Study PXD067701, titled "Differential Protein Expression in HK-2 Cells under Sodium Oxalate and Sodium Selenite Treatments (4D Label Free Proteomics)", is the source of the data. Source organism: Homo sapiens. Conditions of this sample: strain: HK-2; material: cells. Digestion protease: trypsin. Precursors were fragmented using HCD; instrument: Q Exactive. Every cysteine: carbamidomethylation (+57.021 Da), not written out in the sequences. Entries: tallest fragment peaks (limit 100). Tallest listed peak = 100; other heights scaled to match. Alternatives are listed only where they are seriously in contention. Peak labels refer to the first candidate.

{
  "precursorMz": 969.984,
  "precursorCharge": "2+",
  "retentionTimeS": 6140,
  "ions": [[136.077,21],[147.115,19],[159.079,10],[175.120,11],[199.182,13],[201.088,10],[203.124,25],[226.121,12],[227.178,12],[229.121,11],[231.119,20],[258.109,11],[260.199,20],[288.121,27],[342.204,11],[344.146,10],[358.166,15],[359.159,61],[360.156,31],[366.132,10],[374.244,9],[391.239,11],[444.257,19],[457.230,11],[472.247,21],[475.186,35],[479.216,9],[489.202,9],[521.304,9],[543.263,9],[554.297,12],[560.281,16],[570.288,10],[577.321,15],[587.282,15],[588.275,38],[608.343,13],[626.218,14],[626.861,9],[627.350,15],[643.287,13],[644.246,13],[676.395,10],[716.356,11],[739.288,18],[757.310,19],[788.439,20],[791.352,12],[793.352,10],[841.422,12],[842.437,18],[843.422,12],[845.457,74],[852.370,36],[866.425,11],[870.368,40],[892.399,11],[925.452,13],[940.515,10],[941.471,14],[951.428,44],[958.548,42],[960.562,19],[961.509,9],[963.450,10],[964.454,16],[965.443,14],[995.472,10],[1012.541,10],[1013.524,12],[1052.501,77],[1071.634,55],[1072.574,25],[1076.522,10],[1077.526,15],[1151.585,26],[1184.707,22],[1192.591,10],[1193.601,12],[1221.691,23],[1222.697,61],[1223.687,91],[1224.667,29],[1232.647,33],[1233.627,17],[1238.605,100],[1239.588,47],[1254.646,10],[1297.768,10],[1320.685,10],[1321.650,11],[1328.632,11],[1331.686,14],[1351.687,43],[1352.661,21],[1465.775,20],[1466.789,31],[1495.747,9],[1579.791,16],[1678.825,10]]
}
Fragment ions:
147.115,y1
203.124,a2
231.119,b2
260.199,y2
342.204,int. DLI
344.146,int. VED
358.166,int. EDL
360.156,b3
374.244,y3
457.230,int. VEDL
475.186,b4
521.304,y4
560.281,a5
588.275,b5
608.343,y5
866.425,y7
995.472,y8
1052.501,y9
1151.585,y10
1238.605,y11
1351.687,y12
1579.791,y14
Likeliest peptide: MVEDLISVGEEESFNLK
How sure: 0.99
Also possible: -
Share of listed intensity explained: 27%
Protein match: HEAT repeat-containing protein 1 (HEATR1, Q9H583)
Residues: 683-699
Neutral mass: 1937.953 Da
Order not fixed by the main ion series: M1-V2